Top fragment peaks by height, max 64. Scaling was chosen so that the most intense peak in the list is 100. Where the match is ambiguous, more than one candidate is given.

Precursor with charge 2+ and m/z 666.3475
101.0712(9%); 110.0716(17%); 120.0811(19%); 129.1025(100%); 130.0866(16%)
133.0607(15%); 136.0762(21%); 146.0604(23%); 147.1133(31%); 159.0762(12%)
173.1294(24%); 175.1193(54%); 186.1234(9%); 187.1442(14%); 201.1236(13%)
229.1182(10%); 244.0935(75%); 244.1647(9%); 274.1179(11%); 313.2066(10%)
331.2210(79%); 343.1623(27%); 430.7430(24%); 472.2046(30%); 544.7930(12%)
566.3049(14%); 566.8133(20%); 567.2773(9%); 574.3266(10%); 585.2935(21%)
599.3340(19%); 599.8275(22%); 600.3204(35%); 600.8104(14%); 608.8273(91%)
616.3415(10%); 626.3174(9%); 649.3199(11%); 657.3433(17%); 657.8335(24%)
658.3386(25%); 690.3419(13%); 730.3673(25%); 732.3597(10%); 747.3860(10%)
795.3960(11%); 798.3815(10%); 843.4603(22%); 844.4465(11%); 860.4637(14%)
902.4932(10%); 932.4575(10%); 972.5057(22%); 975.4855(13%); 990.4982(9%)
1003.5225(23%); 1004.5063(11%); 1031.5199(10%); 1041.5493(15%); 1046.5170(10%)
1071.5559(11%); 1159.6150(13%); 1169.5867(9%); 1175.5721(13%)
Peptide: DQVELMGIDRR [90%]
PTMs: none | Precursor mass error: +10.6 ppm | Intensity explained: 47% | Bonds covered: 7 of 10 | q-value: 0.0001 | Protein match: 5-formaminoimidazole-4-carboxamide-1-(beta)-D-ribofuranosyl 5'-monophosphate synthetase (purP, Q6LXH8)
Annotation:
101.0712(9%) (Imm-Q); 110.0716(17%) (?); 120.0811(19%) (?); 129.1025(100%) (?); 130.0866(16%) (?)
133.0607(15%) (?); 136.0762(21%) (?); 146.0604(23%) (?); 147.1133(31%) (?); 159.0762(12%) (?)
173.1294(24%) (?); 175.1193(54%) (y1); 186.1234(9%) (?); 187.1442(14%) (?); 201.1236(13%) (internal-VE-CO)
229.1182(10%) (internal-VE); 244.0935(75%) (b2); 244.1647(9%) (?); 274.1179(11%) (?); 313.2066(10%) (?)
331.2210(79%) (y2); 343.1623(27%) (b3); 430.7430(24%) (y7^2+); 472.2046(30%) (b4); 544.7930(12%) (y9^2+)
566.3049(14%) (?); 566.8133(20%) (?); 567.2773(9%) (b5-H2O); 574.3266(10%) (?); 585.2935(21%) (b5)
599.3340(19%) (?); 599.8275(22%) (y10-H2O^2+); 600.3204(35%) (y10-NH3^2+); 600.8104(14%) (?); 608.8273(91%) (y10^2+)
616.3415(10%) (?); 626.3174(9%) (?); 649.3199(11%) (?); 657.3433(17%) (?); 657.8335(24%) (precursor-NH3^2+)
658.3386(25%) (precursor-NH3^2+ isotope); 690.3419(13%) (?); 730.3673(25%) (y6-NH3); 732.3597(10%) (?); 747.3860(10%) (?)
795.3960(11%) (?); 798.3815(10%) (?); 843.4603(22%) (y7-NH3); 844.4465(11%) (?); 860.4637(14%) (?)
902.4932(10%) (?); 932.4575(10%) (?); 972.5057(22%) (?); 975.4855(13%) (?); 990.4982(9%) (?)
1003.5225(23%) (?); 1004.5063(11%) (?); 1031.5199(10%) (?); 1041.5493(15%) (?); 1046.5170(10%) (?)
1071.5559(11%) (y9-NH3); 1159.6150(13%) (?); 1169.5867(9%) (?); 1175.5721(13%) (?)

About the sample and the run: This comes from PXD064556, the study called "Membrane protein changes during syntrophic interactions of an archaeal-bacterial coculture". Species listed for the study: Nitratidesulfovibrio vulgaris str. Hildenborough and Methanococcus maripaludis S2. Recorded for this sample: treatment: monoculture; material: whole cells; medium: CCMA medium, anaerobic, 37 °C; time: stationary phase. The digestion used trypsin. Fragment spectra were generated by HCD and measured on Orbitrap Exploris 480.